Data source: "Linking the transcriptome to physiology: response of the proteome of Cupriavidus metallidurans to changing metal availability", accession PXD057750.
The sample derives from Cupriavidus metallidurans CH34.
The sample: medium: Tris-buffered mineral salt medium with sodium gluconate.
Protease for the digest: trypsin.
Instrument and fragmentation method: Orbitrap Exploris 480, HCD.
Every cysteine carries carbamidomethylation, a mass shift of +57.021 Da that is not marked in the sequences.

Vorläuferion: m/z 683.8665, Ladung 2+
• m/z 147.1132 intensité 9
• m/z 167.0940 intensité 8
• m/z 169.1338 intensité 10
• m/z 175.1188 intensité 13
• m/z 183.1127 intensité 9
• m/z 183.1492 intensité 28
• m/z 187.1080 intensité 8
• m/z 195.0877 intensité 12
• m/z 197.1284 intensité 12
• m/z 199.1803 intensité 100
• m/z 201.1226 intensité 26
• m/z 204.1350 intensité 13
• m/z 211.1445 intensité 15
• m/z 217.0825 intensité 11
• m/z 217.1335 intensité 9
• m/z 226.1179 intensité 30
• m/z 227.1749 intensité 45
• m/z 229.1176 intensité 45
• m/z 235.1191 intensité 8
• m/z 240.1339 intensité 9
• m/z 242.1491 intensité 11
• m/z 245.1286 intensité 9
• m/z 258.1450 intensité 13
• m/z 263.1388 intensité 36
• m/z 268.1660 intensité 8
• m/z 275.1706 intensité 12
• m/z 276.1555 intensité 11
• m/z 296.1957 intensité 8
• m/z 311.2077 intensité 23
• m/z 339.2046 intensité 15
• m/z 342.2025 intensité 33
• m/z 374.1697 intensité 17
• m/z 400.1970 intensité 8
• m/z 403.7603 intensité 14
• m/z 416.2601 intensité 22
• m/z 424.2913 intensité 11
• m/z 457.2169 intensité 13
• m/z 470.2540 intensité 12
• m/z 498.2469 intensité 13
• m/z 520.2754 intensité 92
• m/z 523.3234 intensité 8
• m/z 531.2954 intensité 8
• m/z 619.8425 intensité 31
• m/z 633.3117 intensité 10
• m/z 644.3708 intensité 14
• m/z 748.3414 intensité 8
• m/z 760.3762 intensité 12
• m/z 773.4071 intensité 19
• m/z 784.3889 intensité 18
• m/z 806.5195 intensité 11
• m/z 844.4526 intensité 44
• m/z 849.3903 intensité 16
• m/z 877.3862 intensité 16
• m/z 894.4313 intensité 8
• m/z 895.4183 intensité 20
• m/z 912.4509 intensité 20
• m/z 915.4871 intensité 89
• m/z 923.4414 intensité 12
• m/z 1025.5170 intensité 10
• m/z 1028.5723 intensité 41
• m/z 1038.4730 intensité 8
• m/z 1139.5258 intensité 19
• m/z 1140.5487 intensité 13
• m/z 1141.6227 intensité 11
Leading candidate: LDLLQTYPFEK
How sure: 99%
Competing matches: none in contention
Modified residues: none
Error: +0.3 ppm
Bonds covered: 7 of 10
Source protein: Probable succinyldiaminopimelate aminotransferase protein (dapC, Q1LNG9)
Protein positions: 16-26
Measured neutral mass: 1365.718 Da
Peaks accounted for: y4 = 520.2754; b2 = 229.1176; b3 = 342.2025; a2 = 201.1226; y7 = 912.4509; y7-NH3 = 895.4183; y6 = 784.3889; internal-PFE = 374.1697; y2-H2O = 258.1450; y2 = 276.1555; y8 = 1025.5170; y1 = 147.1132; y7-H2O = 894.4313